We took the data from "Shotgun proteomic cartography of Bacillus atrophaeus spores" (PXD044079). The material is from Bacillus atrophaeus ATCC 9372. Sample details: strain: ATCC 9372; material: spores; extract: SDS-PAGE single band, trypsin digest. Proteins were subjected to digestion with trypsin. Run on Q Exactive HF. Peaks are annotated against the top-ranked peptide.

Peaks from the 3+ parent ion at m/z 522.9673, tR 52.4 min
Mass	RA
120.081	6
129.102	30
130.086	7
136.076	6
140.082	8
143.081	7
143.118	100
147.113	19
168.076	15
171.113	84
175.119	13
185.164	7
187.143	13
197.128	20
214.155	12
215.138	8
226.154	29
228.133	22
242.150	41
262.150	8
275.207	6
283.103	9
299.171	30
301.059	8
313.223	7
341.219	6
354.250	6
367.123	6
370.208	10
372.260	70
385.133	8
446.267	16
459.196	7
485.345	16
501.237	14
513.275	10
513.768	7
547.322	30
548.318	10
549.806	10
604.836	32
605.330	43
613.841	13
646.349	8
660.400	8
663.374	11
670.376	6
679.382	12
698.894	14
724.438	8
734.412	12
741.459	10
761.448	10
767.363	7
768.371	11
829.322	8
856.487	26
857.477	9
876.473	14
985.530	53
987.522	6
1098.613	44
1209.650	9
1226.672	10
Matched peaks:
- 147.113: y(1)
- 275.207: y(2)
- 372.260: y(3)
- 485.345: y(4)
- 741.459: y(6)
- 856.487: y(7)
- 985.530: y(8)
- 1098.613: y(9)
- 549.806: y(9)++
- 1226.672: y(10)
- 613.841: y(10)++
- 663.374: y(11)++
- 698.894: y(12)++
- 734.412: y(13)++
- 171.113: b(2)
- 242.150: b(3)
- 341.219: b(4)
- 129.102: y(1)-H2O
- 130.086: y(1)-NH3
- 354.250: y(3)-H2O
- 724.438: y(6)-NH3
- 1209.650: y(10)-NH3
- 604.836: y(10)-H2O++
- 605.330: y(10)-NH3++
- 143.118: a(2)
- 214.155: a(3)
- 313.223: a(4)
- 143.081: internal AA
- 226.154: internal PK
- 228.133: internal VQ
- 299.171: internal AVQ
- 370.208: internal QQL
Proposed peptides:
* VAAVQIEDQQLPKK (prob. 0.99)
Formula: C69H119N19O22
Matched intensity: 71%
Backbone bonds with an ion: 12 of 13
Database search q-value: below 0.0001
Precursor neutral mass: 1565.880 Da
Order not shown by the fragments: none